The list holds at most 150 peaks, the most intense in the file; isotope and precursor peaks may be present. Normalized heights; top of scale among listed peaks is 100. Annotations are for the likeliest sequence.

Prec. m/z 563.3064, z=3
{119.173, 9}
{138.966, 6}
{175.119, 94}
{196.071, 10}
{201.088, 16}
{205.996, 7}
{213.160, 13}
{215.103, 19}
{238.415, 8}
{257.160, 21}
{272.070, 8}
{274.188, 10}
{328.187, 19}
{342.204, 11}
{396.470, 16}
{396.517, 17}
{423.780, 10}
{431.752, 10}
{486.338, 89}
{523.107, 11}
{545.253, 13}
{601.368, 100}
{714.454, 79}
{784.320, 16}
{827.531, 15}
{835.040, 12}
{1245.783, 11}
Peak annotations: {"601.368": "y5", "175.119": "y1", "486.338": "y4", "714.454": "y6", "257.160": "y2-NH3", "328.187": "internal LDV", "215.103": "internal DV", "201.088": "internal AE", "827.531": "y7", "213.160": "internal VL", "342.204": "internal ILD", "274.188": "y2"}
Call: SC[Carbamidomethyl]QTALAEILDVLVR [90%]
Mods: carbamidomethylation on C2
Formula: C72H126N20O24S
Monoisotopic mass: 1686.8975 Da
Share of listed intensity explained: 75%
Cleavages seen: 6 of 14
Protein: Isoleucine--tRNA ligase, mitochondrial (Iars2, Q8BIJ6)
Location: 818-832
Taxon: Mus musculus
Precursor neutral mass: 1686.897 Da
Stretches of unproven order: S1-E8, V12-L13

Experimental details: The sample was taken from Mus musculus. Experimental condition: material: heart mitochondria; extract: digitonin, BN-PAGE gel slices. Digested with trypsin. The instrument was Q Exactive. The peak lists were processed by MaxQuant, which moves fragments of known charge to their 1+ m/z.